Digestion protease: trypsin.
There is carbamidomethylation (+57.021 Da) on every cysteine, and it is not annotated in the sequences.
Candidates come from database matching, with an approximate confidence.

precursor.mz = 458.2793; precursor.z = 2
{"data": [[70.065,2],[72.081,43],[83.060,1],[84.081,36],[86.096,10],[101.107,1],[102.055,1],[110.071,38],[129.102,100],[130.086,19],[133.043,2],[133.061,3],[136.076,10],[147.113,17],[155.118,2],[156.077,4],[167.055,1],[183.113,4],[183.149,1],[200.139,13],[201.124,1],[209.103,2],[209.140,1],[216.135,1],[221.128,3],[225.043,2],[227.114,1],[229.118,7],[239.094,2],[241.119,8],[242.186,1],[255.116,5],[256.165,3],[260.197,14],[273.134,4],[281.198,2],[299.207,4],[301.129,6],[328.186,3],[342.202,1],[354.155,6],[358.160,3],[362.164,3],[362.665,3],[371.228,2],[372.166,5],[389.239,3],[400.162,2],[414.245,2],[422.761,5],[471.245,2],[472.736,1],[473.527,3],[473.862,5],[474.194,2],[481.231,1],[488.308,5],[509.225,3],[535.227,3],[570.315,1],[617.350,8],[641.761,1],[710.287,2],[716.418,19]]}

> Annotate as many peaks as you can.
147.11 y1 +K, 260.20 y2 +L, 389.24 y3 +E, 488.31 y4 +V, 617.35 y5 +E, 716.42 y6 +V, 422.76 y7^2 +K, 200.14 b2 +AK, 299.21 b3 +V, 129.10 y1-18, 130.09 y1-17, 242.19 y2-18, 371.23 y3-18, 414.25 y7-17^2, 183.11 b2-17, 281.20 b3-18, 328.19 int. VEV, 342.20 int. VEL, 358.16 int. EVE, 471.25 int. EVEL, 72.08 imm(V), 84.08 imm(K-17), 86.10 imm(L/I), 101.11 imm(K), 102.06 imm(E)

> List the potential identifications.
#1 AKVEVELK (0.99)

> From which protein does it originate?
DUF262 domain-containing protein (EC518_02735, A0A438XUP9, Helicobacter pylori), residues 3 to 10; it is shared, with other genes numbering 23.

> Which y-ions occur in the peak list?
y1, y2, y3, y4, y5, y6 and y7.